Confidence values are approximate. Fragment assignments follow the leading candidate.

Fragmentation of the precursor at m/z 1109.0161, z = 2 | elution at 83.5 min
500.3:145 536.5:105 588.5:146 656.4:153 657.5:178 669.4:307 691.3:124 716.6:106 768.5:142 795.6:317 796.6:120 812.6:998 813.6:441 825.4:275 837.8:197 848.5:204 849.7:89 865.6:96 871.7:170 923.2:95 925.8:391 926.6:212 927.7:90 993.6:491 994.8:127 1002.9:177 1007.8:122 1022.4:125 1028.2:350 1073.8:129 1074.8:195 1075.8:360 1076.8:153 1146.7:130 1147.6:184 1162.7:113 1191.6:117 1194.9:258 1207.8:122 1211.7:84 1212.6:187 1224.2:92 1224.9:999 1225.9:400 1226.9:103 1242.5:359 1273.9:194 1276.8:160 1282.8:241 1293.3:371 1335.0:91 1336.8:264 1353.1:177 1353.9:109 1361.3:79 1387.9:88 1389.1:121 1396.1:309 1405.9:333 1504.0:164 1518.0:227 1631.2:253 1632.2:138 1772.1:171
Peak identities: 812.6 y8+, 925.8 y9+ +L, 1224.9 y12+ +PSD, 1353.1 y13+ +Q, 588.5 b5+, 865.6 b7+ +NY, 993.6 b8+ +Q, 1405.9 b12+, 795.6 y8-NH3+, 1207.8 y12-NH3+, 848.5 b7-NH3+, 1073.8 b9-NH3+, 1387.9 b12-H2O+, 796.6 y8-NH3+ isotope, 813.6 y8+ isotope, 926.6 y9+ isotope, 1225.9 y12+ isotope, 1353.9 y13+ isotope
Candidates, best first:
1. PVDFENYQPSDLPGPNTNGR, 0.90
Modifications: none; Chemical formula: C96H141N27O34; Theoretical neutral mass: 2216.0134 Da; Share of listed intensity explained: 41%; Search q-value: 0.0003; Residues whose order the peaks leave open: P1-E5, N6-Y7, P9-D11, P13-R20

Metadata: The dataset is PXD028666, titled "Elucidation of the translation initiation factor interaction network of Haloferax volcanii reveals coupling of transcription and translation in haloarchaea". This one is from Haloferax volcanii. The protein sample was treated with trypsin for digestion. Setup: LTQ Orbitrap Velos, CID. Low-resolution MS/MS; allow 0.5 m/z on fragment masses.